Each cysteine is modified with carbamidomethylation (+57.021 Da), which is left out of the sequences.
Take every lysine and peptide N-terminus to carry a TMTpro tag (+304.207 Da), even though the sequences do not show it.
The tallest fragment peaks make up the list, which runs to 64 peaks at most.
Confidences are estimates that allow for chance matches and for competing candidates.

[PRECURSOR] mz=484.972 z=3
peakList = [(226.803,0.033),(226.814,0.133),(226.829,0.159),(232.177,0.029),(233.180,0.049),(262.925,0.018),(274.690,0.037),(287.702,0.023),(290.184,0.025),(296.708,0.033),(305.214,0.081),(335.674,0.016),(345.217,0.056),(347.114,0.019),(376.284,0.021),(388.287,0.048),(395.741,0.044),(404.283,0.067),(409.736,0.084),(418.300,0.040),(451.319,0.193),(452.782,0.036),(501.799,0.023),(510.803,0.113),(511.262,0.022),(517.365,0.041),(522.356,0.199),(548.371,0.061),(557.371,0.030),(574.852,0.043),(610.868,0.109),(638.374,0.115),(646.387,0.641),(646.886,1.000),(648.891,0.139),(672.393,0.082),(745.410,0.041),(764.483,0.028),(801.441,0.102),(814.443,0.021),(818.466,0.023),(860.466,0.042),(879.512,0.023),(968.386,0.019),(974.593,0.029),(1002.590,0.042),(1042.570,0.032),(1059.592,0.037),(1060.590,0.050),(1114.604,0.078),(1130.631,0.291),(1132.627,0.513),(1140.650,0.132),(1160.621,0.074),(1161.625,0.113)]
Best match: LRDELAK
Assignment confidence: 0.50
Also possible: IRDELAK, 0.50
Precursor neutral mass: 1451.894 Da
Annotation (top candidate):
- b2(2+), 287.702
- cleaved tag, 305.214
- b3(2+), 345.217
- b4(2+), 409.736
- b1, 418.300
- y1, 451.319
- b6(2+), 501.799
- y2, 522.356
- b2-NH3, 557.371
- b3-NH3, 672.393
- y4, 764.483
- b4-NH3, 801.441
- b4, 818.466
- y5, 879.512
- a6, 974.593
- b6, 1002.590

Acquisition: Cleaved with trypsin. The measurements were made on Orbitrap Fusion Lumos.